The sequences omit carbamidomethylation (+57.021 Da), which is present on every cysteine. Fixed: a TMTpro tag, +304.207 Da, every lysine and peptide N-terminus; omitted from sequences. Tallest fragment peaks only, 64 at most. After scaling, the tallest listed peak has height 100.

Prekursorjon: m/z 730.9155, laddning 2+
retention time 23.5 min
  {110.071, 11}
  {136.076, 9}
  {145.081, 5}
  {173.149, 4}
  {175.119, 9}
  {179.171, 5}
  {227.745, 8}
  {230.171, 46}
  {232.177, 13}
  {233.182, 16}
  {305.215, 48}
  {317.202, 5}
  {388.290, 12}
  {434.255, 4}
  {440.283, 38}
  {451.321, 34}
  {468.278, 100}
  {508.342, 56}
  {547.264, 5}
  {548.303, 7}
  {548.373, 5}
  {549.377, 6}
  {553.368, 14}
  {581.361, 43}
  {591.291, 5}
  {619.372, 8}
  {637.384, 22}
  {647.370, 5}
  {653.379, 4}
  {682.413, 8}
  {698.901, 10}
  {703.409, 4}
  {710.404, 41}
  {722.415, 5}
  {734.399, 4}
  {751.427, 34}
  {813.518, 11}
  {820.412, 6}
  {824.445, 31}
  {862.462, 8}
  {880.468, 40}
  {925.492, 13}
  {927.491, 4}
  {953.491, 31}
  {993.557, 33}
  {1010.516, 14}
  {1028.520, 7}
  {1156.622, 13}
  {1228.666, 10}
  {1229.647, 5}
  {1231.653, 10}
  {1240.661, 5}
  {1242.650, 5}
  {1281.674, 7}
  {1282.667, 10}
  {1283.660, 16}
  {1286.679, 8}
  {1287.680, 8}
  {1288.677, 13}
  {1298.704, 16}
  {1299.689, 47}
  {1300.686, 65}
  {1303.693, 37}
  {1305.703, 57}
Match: YIENEGK
Conf.: 65%
Other possibilities: YLENEGK (35%)
Observed mass: 1459.816 Da
What each peak is for the leading candidate:
  {110.071, 11} <?>
  {136.076, 9} <Imm-Y>
  {145.081, 5} <?>
  {173.149, 4} <?>
  {175.119, 9} <?>
  {179.171, 5} <?>
  {227.745, 8} <?>
  {230.171, 46} <?>
  {232.177, 13} <?>
  {233.182, 16} <?>
  {305.215, 48} <cleaved tag>
  {317.202, 5} <?>
  {388.290, 12} <?>
  {434.255, 4} <?>
  {440.283, 38} <a1>
  {451.321, 34} <y1>
  {468.278, 100} <b1>
  {508.342, 56} <y2>
  {547.264, 5} <?>
  {548.303, 7} <?>
  {548.373, 5} <?>
  {549.377, 6} <?>
  {553.368, 14} <a2>
  {581.361, 43} <b2>
  {591.291, 5} <?>
  {619.372, 8} <y3-18>
  {637.384, 22} <y3>
  {647.370, 5} <?>
  {653.379, 4} <?>
  {682.413, 8} <a3>
  {698.901, 10} <?>
  {703.409, 4} <?>
  {710.404, 41} <b3>
  {722.415, 5} <?>
  {734.399, 4} <y4-17>
  {751.427, 34} <y4>
  {813.518, 11} <?>
  {820.412, 6} <?>
  {824.445, 31} <b4>
  {862.462, 8} <y5-18>
  {880.468, 40} <y5>
  {925.492, 13} <a5>
  {927.491, 4} <?>
  {953.491, 31} <b5>
  {993.557, 33} <y6>
  {1010.516, 14} <b6>
  {1028.520, 7} <?>
  {1156.622, 13} <?>
  {1228.666, 10} <?>
  {1229.647, 5} <?>
  {1231.653, 10} <?>
  {1240.661, 5} <?>
  {1242.650, 5} <?>
  {1281.674, 7} <?>
  {1282.667, 10} <?>
  {1283.660, 16} <?>
  {1286.679, 8} <?>
  {1287.680, 8} <?>
  {1288.677, 13} <?>
  {1298.704, 16} <?>
  {1299.689, 47} <?>
  {1300.686, 65} <?>
  {1303.693, 37} <?>
  {1305.703, 57} <?>

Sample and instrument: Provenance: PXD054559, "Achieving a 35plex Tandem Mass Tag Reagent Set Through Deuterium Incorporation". Organism(s): Homo sapiens. Sample details: material: cells. The proteins had been digested by trypsin. The fragmentation method was HCD.